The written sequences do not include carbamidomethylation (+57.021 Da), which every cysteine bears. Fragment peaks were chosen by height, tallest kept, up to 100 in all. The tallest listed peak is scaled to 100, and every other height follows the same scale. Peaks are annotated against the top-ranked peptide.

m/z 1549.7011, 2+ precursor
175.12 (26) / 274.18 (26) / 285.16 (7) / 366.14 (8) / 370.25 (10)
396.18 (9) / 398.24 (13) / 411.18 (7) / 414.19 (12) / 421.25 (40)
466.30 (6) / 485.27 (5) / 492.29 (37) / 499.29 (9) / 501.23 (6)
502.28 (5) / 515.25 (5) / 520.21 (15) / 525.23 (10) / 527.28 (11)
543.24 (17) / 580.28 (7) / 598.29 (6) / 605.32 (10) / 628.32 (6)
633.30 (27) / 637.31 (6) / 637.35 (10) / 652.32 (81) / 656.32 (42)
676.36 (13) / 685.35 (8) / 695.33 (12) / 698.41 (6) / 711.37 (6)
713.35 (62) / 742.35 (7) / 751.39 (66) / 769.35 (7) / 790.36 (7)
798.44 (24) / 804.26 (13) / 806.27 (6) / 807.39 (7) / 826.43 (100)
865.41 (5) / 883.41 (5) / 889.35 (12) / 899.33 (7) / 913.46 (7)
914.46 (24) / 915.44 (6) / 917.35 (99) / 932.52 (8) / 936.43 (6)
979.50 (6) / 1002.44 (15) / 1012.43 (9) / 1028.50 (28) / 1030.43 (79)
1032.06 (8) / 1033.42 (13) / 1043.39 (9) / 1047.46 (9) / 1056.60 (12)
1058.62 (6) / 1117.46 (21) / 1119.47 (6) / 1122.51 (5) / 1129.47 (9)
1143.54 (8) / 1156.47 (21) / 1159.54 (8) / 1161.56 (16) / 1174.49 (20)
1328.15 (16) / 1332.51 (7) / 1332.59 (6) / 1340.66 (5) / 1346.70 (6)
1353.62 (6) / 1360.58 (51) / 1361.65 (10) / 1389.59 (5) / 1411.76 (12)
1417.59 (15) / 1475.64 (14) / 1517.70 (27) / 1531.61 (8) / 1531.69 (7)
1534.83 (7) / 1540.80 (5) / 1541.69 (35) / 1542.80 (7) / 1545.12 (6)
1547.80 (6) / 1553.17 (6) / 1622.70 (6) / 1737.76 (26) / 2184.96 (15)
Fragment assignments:
y1	175.12
y2	274.18
b4	285.16
a5	370.25
b5	398.24
y3	421.25
y4	492.29
b6	527.28
a7	628.32
y5	652.32
b7	656.32
a8	685.35
b8-H2O	695.33
b8	713.35
y6	751.39
a9	798.44
b9	826.43
b10	913.46
y7	914.46
y8	1028.50
b12-H2O	1143.54
y9	1159.54
b12	1161.56
b14	1361.65
y12	1475.64
precursor-CH4SO^2+	1517.70
y13	1622.70
y14	1737.76
b21	2184.96
Peptide matches:
  IGGGIEEGISTM(+15.99)SLDFDSNMNYVCAFVR (99%)
Modifications: oxidation on M12
Theoretical neutral mass: 3097.3831 Da
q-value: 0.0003
Source protein: Tail fibre protein (gp41, A9J7D2)
Organism: Pseudomonas phage
Observed mass: 3097.388 Da
Order not fixed by the main ion series: I1-G4, T11-M12, S13-L14, D17-N19

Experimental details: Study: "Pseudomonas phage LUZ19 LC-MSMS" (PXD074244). Organism(s): Pseudomonas phage LUZ19. Proteolysis was carried out with trypsin. Note that the instrument was impact II.